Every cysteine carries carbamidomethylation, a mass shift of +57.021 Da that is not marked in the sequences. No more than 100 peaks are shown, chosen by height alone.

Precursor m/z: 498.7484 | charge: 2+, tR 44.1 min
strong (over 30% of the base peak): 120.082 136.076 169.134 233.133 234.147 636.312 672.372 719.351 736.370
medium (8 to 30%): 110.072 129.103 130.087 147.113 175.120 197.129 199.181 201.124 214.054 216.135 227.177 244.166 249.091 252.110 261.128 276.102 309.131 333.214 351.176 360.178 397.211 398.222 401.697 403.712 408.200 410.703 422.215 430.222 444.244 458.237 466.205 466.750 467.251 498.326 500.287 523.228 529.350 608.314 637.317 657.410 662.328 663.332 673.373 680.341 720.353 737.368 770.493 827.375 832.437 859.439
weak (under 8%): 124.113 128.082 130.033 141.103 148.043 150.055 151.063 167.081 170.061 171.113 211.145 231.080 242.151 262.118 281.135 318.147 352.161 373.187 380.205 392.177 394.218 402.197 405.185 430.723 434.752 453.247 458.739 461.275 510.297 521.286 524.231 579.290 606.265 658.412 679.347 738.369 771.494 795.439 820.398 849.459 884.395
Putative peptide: M[Oxidation]LGAM[Oxidation]QVSK (99%)
Calculated mass: 995.4780 Da; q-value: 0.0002; Measured neutral mass: 995.482 Da
Explained peaks:
129.103 y_1-H2O
130.087 y_1-NH3
147.113 y_1
197.129 b_2-CH4SO
216.135 y_2-H2O
233.133 a_2
234.147 y_2
242.151 int LGA
261.128 b_2
276.102 int GAM[Oxidation]
318.147 b_3
333.214 y_3
360.178 y_7-NH3++
444.244 y_4-NH3
461.275 y_4
466.750 parent-CH4SO++
608.314 y_5
662.328 y_6-NH3
663.332 y_6-NH3 M+1
672.372 y_7-CH4SO
673.373 y_7-CH4SO M+1
679.347 y_6
719.351 y_7-NH3
720.353 y_7-NH3 M+1
736.370 y_7
737.368 y_7 M+1
738.369 y_7 M+2
832.437 y_8-NH3
849.459 y_8

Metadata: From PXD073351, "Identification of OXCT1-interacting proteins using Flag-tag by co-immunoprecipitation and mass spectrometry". Biological source: Homo sapiens. The study asks how the ketone body enzyme OXCT1, which enters the nucleus after glucose deprivation, acts in liver cancer cells and affects immunotherapy response. Flag-tagged OXCT1 or empty vector was expressed in Huh7 cells with or without glucose deprivation, and interacting proteins were identified by Flag immunoprecipitation and mass spectrometry. Experimental condition: strain: Huh7; material: cells; extract: Flag immunoprecipitate, in-gel trypsin digest. The digest was prepared with trypsin. Instrument and fragmentation method: Q Exactive HF-X, HCD.